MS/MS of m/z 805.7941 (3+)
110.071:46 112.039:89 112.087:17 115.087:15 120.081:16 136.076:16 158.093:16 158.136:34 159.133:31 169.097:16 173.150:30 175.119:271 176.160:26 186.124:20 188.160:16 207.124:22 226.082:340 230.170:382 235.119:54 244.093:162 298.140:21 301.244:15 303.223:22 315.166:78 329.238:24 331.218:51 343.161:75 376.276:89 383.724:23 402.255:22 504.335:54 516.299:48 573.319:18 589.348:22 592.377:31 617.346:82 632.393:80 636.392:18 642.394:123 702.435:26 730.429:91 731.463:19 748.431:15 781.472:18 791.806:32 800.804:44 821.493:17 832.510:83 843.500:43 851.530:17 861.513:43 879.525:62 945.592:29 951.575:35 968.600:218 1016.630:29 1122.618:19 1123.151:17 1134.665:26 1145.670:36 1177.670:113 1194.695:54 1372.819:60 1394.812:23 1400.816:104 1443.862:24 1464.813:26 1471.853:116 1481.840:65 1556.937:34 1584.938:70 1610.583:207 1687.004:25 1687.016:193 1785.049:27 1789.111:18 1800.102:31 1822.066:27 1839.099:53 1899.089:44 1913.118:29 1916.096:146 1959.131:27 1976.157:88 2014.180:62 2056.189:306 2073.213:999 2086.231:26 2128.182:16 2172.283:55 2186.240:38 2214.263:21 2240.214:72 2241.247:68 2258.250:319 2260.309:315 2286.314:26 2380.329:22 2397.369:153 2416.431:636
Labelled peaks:
m/z 175.119: y1 +R
m/z 642.394: y6
m/z 968.600: y9 +GIR
m/z 1194.695: y11 +PE
m/z 1394.812: y13 +SL
m/z 1481.840: y14 +S
m/z 1839.099: y15 +K[+229.1629]
m/z 1976.157: y16 +H
m/z 2073.213: y17 +P
m/z 2172.283: y18 +V
m/z 2286.314: y19 +N
m/z 244.093: b2 +[+42.0106]-SN
m/z 343.161: b3 +V
m/z 2128.182: b18
m/z 2241.247: b19 +L
m/z 158.093: y1-NH3
m/z 781.472: y7-NH3
m/z 951.575: y9-NH3
m/z 1177.670: y11-NH3
m/z 1464.813: y14-NH3
m/z 1822.066: y15-NH3
m/z 1959.131: y16-NH3
m/z 2056.189: y17-NH3
m/z 1134.665: y19-H2O++
m/z 226.082: b2-H2O
m/z 315.166: a3
m/z 207.124: int(PH-CO)
m/z 235.119: int(PH)
m/z 592.377: int(PHK[+229.1629])
m/z 879.525: int(PHK[+229.1629]SSL)
m/z 110.071: imm. H
m/z 112.087: imm. R-NH3
m/z 230.170: intact tag
ID: [+42.0106]-SNVPHK[+229.1629]SSLPEGIRPGTVLR
Estimated probability: 0.99
Modified residues: acetylation on the N-terminus and a TMT 6/10/11-plex tag on K6
Theoretical neutral mass: 2414.3597 Da
Precursor error: +0.3 ppm
Bond coverage: 12 of 19
Protein match: Galectin-7 (LGALS7, P47929)
Neutral mass: 2414.360 Da
Order not shown by the fragments: S8-L9, P10-E11, G12-R14, P15-V18

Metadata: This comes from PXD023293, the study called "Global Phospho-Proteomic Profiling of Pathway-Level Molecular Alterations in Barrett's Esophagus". The biological material was derived from Homo sapiens. Experimental condition: material: esophageal biopsy; multiplexed: Barrett's esophagus, paired adjacent normal and non-Barrett's control biopsies. Protease for the digest: trypsin. Acquisition was done on Q Exactive HF-X. Peaks come from MaxQuant's processed lists, in which most multiply charged fragments are given as 1+.